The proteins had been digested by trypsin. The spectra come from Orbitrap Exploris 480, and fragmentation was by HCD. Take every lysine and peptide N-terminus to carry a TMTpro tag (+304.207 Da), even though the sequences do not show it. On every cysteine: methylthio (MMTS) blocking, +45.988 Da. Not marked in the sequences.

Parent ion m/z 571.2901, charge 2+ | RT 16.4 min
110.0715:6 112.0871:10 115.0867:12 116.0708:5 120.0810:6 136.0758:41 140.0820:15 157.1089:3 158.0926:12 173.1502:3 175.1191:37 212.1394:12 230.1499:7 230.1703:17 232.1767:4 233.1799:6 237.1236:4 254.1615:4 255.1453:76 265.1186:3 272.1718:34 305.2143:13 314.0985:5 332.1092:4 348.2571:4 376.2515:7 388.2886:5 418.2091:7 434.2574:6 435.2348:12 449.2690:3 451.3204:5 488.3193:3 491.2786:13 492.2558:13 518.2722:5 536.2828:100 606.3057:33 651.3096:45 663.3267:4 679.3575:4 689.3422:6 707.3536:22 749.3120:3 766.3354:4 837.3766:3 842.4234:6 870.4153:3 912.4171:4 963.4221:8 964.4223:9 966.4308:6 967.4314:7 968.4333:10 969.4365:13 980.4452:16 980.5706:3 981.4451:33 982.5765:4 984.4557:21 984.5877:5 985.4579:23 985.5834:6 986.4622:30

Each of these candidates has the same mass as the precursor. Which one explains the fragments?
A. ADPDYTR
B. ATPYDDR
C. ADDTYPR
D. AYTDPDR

Answer: C
Looking at matched b and y ions, we get 5 for A, 3 for B, 11 for C and 3 for D.

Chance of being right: 0.99
Annotated peaks: 536.2828 [y(4)+] | 255.1453 [y(2)-NH3+] | 651.3096 [y(5)+] | 136.0758 [imm Y] | 175.1191 [y(1)+] | 272.1718 [y(2)+] | 606.3057 [b(3)+] | 707.3536 [b(4)+] | 305.2143 [tag ion] | 491.2786 [b(2)+] | 158.0926 [y(1)-NH3+] | 435.2348 [y(3)+] | 112.0871 [imm R-NH3] | 376.2515 [b(1)+] | 418.2091 [y(3)-NH3+] | 842.4234 [a(5)+] | 689.3422 [b(4)-H2O+] | 518.2722 [y(4)-H2O+] | 314.0985 [int. DDT-H2O] | 237.1236 [int. TY-CO] | 348.2571 [a(1)+] | 679.3575 [a(4)+] | 332.1092 [int. DDT] | 766.3354 [y(6)+] | 254.1615 [y(2)-H2O+] | 265.1186 [int. TY] | 749.3120 [y(6)-NH3+] | 157.1089 [y(1)-H2O+] | 870.4153 [b(5)+]